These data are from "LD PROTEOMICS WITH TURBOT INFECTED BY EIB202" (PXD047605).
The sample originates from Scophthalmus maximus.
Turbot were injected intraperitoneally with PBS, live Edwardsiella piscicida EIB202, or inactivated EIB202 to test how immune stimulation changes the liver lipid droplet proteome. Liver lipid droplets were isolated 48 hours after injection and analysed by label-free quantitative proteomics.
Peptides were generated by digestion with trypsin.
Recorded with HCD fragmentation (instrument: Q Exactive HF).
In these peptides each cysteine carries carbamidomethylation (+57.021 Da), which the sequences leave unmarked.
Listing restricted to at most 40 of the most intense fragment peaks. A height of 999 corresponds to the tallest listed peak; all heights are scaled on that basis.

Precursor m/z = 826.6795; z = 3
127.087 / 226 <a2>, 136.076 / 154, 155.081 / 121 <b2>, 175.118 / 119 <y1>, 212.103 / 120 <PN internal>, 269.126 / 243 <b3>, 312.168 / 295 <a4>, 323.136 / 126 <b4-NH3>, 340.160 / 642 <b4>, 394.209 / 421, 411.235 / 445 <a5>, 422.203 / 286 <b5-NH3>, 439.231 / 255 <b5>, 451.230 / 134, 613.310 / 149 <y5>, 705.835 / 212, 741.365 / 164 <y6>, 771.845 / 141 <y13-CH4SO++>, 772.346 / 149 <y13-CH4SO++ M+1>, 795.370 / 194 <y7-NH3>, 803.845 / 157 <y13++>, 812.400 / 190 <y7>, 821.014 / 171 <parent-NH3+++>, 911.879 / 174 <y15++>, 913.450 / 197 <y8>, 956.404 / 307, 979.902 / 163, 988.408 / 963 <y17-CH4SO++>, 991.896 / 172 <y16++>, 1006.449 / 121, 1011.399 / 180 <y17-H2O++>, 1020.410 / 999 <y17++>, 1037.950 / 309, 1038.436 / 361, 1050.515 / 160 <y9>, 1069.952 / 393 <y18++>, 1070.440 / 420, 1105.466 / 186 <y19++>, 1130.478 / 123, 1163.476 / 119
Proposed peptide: GPNAVGCTDFM[+15.9949]M[+15.9949]DHTAQGSFFR
Conf.: high, 99%
PTMs: oxidation on M11 and oxidation on M12
Chemical formula: C104H152N30O35S3
Calculated mass: 2477.0199 Da
Share of listed intensity explained: 73%
Bonds covered: 13 of 21
Precursor neutral mass: 2477.017 Da